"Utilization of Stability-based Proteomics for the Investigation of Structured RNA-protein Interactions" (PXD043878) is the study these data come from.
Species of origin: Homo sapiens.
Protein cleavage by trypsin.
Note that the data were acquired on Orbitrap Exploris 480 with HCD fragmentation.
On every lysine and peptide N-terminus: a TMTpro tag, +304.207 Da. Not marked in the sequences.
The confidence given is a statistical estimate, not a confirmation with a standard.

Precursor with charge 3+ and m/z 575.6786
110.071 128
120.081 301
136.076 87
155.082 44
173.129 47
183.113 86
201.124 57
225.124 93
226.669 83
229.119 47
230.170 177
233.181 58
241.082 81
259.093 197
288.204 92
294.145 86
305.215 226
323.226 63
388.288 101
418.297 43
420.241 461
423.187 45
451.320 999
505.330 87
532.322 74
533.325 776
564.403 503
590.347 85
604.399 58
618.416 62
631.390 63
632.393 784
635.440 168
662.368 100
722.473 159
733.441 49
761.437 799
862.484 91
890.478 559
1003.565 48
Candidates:
1. DIVEELSALK, probability 99%
Molecular formula: C65[13C]14H135N13[15N]4O24
Calculated mass: 1724.0217 Da
Mass error: -4.5 ppm
Cleavages seen: 9 of 9
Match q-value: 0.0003
From protein: Proliferation marker protein Ki-67 (MKI67, P46013)
Taxon: Homo sapiens
Measured neutral mass: 1724.014 Da
Peak assignments: internal LS-CO 173.13 | internal LS-H2O 183.11 | internal LS 201.12 | internal VE 229.12 | internal EE-H2O 241.08 | internal EE 259.09 | tag ion 305.22 | b1 420.24 | y1 451.32 | a2 505.33 | b2 533.33 | y2 564.40 | a3 604.40 | y3-NH3 618.42 | b3 632.39 | y3 635.44 | y4 722.47 | a4 733.44 | b4 761.44 | a5 862.48 | b5 890.48 | b6 1003.57